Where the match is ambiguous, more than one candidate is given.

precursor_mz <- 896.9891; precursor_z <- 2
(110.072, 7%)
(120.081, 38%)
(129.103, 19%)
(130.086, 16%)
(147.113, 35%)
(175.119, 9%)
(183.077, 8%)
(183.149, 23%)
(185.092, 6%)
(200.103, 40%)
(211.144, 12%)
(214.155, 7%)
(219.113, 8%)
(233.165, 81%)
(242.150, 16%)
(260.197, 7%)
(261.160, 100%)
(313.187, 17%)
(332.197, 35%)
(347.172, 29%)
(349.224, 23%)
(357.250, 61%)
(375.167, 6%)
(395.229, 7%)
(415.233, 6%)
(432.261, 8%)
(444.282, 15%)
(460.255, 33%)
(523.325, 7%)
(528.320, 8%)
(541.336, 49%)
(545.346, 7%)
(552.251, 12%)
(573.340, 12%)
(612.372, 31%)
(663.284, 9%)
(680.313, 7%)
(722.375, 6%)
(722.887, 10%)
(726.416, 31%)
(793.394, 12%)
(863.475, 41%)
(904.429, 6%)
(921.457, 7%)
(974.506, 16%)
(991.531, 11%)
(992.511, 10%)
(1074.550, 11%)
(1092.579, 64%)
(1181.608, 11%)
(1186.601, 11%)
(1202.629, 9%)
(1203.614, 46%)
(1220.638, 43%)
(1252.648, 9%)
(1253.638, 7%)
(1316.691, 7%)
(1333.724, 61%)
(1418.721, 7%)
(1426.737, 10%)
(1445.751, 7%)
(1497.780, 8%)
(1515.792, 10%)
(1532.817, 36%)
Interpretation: LFAQLQTQHNAPSPIK (confidence 99%)
Elemental formula: C81H129N23O23
Theoretical neutral mass: 1791.9632 Da
Precursor mass error: +0.3 ppm
Explained intensity: 85%
Residues the ladder does not order: L1-F2
Assignments: 110.072 -> imm(H), 120.081 -> imm(F), 129.103 -> y1-H2O, 130.086 -> y1-NH3, 147.113 -> y1, 183.149 -> int. PI-CO, 185.092 -> int. PS, 200.103 -> int. AQ, 211.144 -> int. PI, 214.155 -> int. QL-CO, 219.113 -> int. FA, 233.165 -> a2, 242.150 -> int. QL, 260.197 -> y2, 261.160 -> b2, 313.187 -> int. AQL, 332.197 -> b3, 347.172 -> int. FAQ, 357.250 -> y3, 395.229 -> int. PSPI, 432.261 -> a4, 444.282 -> y4, 460.255 -> b4, 523.325 -> y5-H2O, 541.336 -> y5, 545.346 -> a5, 573.340 -> b5, 612.372 -> y6, 722.887 -> y13-NH3++, 726.416 -> y7, 863.475 -> y8, 974.506 -> y9-NH3, 991.531 -> y9, 1092.579 -> y10, 1181.608 -> b10, 1202.629 -> y11-H2O, 1203.614 -> y11-NH3, 1220.638 -> y11, 1252.648 -> b11, 1316.691 -> y12-NH3, 1333.724 -> y12, 1418.721 -> b13-H2O, 1532.817 -> y14

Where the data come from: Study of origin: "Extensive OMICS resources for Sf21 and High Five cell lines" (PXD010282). Species listed for the study: Spodoptera frugiperda and Trichoplusia ni. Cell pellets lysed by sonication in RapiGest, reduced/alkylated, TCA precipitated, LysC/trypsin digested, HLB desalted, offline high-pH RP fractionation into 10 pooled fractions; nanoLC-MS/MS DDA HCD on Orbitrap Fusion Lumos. The sample: strain: Sf21; material: cells; extract: tryptic peptides, high pH reversed-phase prefractionated; method: MaxQuant Andromeda peak list, HCD FTMS. Digestion enzyme: trypsin. Note that fragments of known charge are reported as if singly charged.